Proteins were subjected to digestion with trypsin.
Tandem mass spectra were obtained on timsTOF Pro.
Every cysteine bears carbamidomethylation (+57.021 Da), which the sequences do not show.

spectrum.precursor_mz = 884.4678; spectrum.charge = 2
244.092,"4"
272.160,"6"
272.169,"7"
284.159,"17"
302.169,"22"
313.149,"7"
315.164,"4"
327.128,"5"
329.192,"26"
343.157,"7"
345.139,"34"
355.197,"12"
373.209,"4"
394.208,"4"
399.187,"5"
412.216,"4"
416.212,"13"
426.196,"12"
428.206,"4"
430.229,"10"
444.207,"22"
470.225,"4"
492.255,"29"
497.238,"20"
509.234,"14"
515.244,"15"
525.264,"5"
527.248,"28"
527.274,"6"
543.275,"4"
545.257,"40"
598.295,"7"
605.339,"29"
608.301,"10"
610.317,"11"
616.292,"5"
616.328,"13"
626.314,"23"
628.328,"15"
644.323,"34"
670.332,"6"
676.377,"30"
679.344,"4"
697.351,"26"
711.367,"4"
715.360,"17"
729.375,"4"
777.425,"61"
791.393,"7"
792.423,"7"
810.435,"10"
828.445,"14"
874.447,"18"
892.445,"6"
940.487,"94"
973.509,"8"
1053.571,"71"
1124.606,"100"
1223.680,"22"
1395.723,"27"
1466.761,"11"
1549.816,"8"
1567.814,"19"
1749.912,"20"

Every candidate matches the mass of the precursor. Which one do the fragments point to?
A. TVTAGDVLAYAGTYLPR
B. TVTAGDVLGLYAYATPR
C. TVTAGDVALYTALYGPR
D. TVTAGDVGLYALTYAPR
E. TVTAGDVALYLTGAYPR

Candidate C, TVTAGDVALYTALYGPR.

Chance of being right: 99%
Matched peaks:
y10+	1124.61
y8+	940.49
y9+	1053.57
y7+	777.43
b6+	545.26
int. TAGD	345.14
b7+	644.32
y6+	676.38
y4+	492.26
y5+	605.34
b6-H2O+	527.25
y13+	1395.72
y3+	329.19
b8-H2O+	697.35
b7-H2O+	626.31
y11+	1223.68
b3+	302.17
y15+	1567.81
b8+	715.36
b3-H2O+	284.16
b9+	828.45
a7+	616.33
b4-H2O+	355.20
y14+	1466.76
b9-H2O+	810.44
b5+	430.23
y2+	272.17
int. VTA	272.16
b5-H2O+	412.22
int. AGD	244.09
b4+	373.21